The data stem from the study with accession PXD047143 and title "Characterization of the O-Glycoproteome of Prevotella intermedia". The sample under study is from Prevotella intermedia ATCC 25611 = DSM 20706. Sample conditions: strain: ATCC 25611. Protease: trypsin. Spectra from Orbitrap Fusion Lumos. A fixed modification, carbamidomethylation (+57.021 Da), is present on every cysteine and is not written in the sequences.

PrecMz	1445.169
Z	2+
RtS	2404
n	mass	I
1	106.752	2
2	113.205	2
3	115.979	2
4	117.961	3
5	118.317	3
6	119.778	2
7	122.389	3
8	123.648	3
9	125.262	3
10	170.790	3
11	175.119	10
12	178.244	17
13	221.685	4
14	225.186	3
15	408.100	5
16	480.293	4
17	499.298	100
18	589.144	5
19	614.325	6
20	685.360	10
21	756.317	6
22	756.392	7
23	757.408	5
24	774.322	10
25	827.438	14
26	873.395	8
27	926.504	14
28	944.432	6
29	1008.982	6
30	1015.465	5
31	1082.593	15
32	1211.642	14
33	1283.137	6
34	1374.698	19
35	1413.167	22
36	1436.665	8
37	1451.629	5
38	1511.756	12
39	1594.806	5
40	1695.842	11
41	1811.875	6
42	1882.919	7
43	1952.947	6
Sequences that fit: {"AGDTAQTEVAADTM[Oxidation]HYEGVVAAADGPGIR": "99%"}
Calculated monoisotopic mass: 2888.3247 Da | Intensity explained: 78%
Ion assignments: 175.119 = y1; 499.298 = y5; 614.325 = y6; 685.360 = y7; 756.392 = y8; 827.438 = y9; 926.504 = y10; 1082.593 = y12; 1211.642 = y13; 1374.698 = y14; 1511.756 = y15; 1008.982 = y20++; 774.322 = b8; 873.395 = b9; 944.432 = b10; 1015.465 = b11; 1695.842 = y17-CH4SO; 1952.947 = y20-CH4SO; 756.317 = b8-H2O; 1451.629 = b15-CH4SO; 1413.167 = prec-CH4SO++; 1436.665 = prec-NH3++